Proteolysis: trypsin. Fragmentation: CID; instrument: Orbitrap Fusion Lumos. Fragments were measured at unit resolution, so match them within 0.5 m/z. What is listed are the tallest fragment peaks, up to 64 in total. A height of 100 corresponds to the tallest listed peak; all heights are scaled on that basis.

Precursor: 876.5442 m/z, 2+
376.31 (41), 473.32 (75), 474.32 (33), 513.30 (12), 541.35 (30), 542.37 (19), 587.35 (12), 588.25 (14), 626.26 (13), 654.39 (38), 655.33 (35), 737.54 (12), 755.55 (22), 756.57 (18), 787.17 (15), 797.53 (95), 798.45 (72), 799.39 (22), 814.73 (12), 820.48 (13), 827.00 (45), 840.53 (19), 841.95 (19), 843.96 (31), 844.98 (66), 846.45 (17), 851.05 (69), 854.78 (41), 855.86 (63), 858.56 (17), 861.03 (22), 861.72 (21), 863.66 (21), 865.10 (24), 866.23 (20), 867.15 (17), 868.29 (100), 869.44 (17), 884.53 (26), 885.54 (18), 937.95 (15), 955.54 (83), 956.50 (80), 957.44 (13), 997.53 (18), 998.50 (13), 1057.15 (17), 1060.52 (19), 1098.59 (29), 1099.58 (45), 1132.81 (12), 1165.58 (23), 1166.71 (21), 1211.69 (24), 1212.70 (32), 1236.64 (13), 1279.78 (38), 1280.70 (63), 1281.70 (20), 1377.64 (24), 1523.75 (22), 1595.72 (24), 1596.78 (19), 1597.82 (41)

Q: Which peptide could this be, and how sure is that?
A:
#1 [+229.1629]-PTLLTEAPLNPK[+229.1629] [0.99]

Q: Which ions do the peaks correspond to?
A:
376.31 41 y1
473.32 75 y2
474.32 33 y2 iso1
513.30 12 a3
541.35 30 b3
542.37 19 ?
587.35 12 y3
588.25 14 ?
626.26 13 ?
654.39 38 b4
655.33 35 ?
737.54 12 b5-H2O
755.55 22 b5
756.57 18 ?
787.17 15 ?
797.53 95 y5
798.45 72 ?
799.39 22 ?
814.73 12 ?
820.48 13 ?
827.00 45 ?
840.53 19 ?
841.95 19 ?
843.96 31 ?
844.98 66 ?
846.45 17 ?
851.05 69 ?
854.78 41 ?
855.86 63 ?
858.56 17 ?
861.03 22 ?
861.72 21 ?
863.66 21 ?
865.10 24 ?
866.23 20 ?
867.15 17 ?
868.29 100 ?
869.44 17 ?
884.53 26 b6
885.54 18 b6 iso1
937.95 15 ?
955.54 83 b7
956.50 80 ?
957.44 13 ?
997.53 18 y7
998.50 13 y7 iso1
1057.15 17 ?
1060.52 19 ?
1098.59 29 y8
1099.58 45 ?
1132.81 12 ?
1165.58 23 b9
1166.71 21 b9 iso1
1211.69 24 y9
1212.70 32 ?
1236.64 13 ?
1279.78 38 b10
1280.70 63 ?
1281.70 20 ?
1377.64 24 ?
1523.75 22 ?
1595.72 24 ?
1596.78 19 ?
1597.82 41 ?

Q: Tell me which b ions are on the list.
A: b3, b4, b5, b6, b7, b9 and b10.

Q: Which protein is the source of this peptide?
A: Actin, alpha skeletal muscle (ACTA1, P68133), residues 104 to 115; number of other genes with the same peptide: 3.

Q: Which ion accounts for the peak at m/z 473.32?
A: m/z 473.32 represents y2, namely the last 2 residues (PK), charge 1+.